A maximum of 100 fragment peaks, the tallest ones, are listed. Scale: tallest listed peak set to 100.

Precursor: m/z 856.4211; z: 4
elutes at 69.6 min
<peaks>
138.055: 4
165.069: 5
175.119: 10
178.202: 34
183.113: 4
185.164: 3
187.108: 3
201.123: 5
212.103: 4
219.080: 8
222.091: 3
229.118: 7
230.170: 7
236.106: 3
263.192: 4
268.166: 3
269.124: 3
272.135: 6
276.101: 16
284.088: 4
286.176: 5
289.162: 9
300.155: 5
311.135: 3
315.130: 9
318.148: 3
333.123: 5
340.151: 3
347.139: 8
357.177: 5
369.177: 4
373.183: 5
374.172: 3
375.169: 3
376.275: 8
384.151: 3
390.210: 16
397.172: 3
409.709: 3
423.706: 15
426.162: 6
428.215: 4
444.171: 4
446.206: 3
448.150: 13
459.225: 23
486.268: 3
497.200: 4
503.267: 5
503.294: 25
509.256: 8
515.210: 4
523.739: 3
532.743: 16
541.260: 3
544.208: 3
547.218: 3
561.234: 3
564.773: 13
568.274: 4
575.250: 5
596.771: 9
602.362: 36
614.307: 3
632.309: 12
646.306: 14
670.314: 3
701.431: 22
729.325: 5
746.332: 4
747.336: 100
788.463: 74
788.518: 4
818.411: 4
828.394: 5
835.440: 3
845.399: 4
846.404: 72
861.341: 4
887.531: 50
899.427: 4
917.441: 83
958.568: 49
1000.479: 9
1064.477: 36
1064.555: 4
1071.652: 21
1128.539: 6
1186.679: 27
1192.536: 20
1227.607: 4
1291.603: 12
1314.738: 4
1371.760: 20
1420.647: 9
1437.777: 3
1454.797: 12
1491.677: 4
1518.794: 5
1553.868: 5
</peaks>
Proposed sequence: (+229.16)-DSAEDVAM(+15.99)QVEAQDAVM(+15.99)GQDLAVSVVLTNR
Confidence: high
Competing matches: none close
Formula: C138[13C]4H237N38[15N]O54S2 | Calculated monoisotopic mass: 3421.6544 Da | Intensity explained: 77% | Backbone bonds with an ion: 24 of 29 | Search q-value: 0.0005 | Protein: Protein-glutamine gamma-glutamyltransferase K (Tgm1, Q9JLF6) | Position in protein: 573-602 | Taxon: Mus musculus | Precursor neutral mass: 3421.655 Da | Order not fixed by the main ion series: D1-A3, Q13-V16
Peak annotations: 747.336 b5, 917.441 b7, 788.463 y7, 846.404 b6, 887.531 y8, 958.568 y9, 1064.477 b8, 602.362 y5, 1186.679 y11, 503.294 y4, 701.431 y6, 1071.652 y10, 1371.760 y13, 1192.536 b9, 390.210 y3, 276.101 internal M(+15.99)Q, 448.150 internal M(+15.99)GQD, 1291.603 b10, 1454.797 y14-CH4SO, 632.309 b4, 175.119 y1, 315.130 internal AQD, 289.162 y2, 1000.479 b8-CH4SO, 1420.647 b11, 219.080 internal AM(+15.99), 347.139 internal AM(+15.99)Q, 229.118 internal VE, 230.170 tag ion, 272.135 y2-NH3, 1128.539 b9-CH4SO, 1518.794 y14, 503.267 b3, 357.177 internal QVE, 300.155 internal VEA, 373.183 y3-NH3, 828.394 b6-H2O, 333.123 internal M(+15.99)GQ, 286.176 internal VSV, 729.325 b5-H2O, 201.123 internal VE-CO, 1553.868 y15-CH4SO, 818.411 a6, 1227.607 b10-CH4SO, 899.427 b7-H2O, 428.215 internal QVEA, 1314.738 y12, 1491.677 b12, 444.171 internal EAQD, 375.169 internal M(+15.99)QV, 268.166 internal VSV-H2O, 446.206 internal VAM(+15.99)Q, 318.148 internal VAM(+15.99), 486.268 y4-NH3, 187.108 internal VS

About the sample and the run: The sample was sourced from Mus musculus. Conditions of this sample: run type: fraction series; material: liver; genotype: Hlcs floxed; time: 24 h fasted; tmt mix: eGFP-injected control and iCre-injected Hlcs liver knockout; fraction: 22. Proteins were subjected to digestion with trypsin. Instrument used: Orbitrap Fusion Lumos. Fragmentation used: HCD.